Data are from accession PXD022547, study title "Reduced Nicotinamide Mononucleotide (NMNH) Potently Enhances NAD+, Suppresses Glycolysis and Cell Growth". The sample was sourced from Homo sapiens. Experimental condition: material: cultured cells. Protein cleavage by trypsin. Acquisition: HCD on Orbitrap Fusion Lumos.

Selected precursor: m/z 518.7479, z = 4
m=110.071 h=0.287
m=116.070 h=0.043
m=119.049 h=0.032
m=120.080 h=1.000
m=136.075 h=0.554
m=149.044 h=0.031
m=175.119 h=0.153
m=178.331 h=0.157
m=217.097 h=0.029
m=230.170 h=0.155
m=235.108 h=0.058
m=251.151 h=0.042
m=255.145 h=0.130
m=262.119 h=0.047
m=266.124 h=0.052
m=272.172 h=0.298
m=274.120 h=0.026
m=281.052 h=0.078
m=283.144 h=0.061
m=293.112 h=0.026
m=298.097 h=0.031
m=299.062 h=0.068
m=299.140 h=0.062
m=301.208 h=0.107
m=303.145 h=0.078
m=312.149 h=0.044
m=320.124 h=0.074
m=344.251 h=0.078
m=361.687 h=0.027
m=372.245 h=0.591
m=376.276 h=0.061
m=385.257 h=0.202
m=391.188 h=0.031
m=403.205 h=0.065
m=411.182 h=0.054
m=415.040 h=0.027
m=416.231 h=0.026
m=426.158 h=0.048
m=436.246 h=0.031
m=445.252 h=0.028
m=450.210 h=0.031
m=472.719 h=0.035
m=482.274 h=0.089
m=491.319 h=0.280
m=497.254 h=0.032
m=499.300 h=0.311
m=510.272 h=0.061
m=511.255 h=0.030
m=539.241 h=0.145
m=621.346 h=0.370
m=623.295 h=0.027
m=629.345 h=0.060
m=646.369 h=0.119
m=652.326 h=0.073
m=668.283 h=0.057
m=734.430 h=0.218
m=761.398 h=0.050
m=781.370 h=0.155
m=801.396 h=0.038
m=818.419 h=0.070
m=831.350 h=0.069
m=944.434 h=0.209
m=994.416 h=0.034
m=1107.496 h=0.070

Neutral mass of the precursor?
2070.962 Da, calculated as (m/z − 1.00728) × 4.

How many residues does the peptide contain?
It has 16 residues.

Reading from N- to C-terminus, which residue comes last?
Arginine, R.

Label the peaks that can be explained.
* 175.119 = y1
* 272.172 = y2
* 385.257 = y3
* 499.300 = y4
* 646.369 = y5
* 761.398 = y6
* 818.419 = y7
* 274.120 = b2
* 411.182 = b3
* 539.241 = b4
* 652.326 = b5
* 781.370 = b6
* 391.188 = b6(2+)
* 944.434 = b7
* 472.719 = b7(2+)
* 1107.496 = b8
* 255.145 = y2-17
* 482.274 = y4-17
* 629.345 = y5-17
* 801.396 = y7-17
* 262.119 = FN internal
* 266.124 = HQ internal
* 293.112 = EY internal
* 298.097 = C[+57.0215]H internal
* 320.124 = FGD internal
* 426.158 = C[+57.0215]HQ internal
* 110.071 = immonium H
* 120.080 = immonium F
* 136.075 = immonium Y

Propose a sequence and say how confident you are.
IC[+57.0215]HQIEYYFGDFNLPR
Conf.: very high, 99%
Lower-ranked matches: none

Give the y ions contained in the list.
y1, y2, y3, y4, y5, y6 and y7.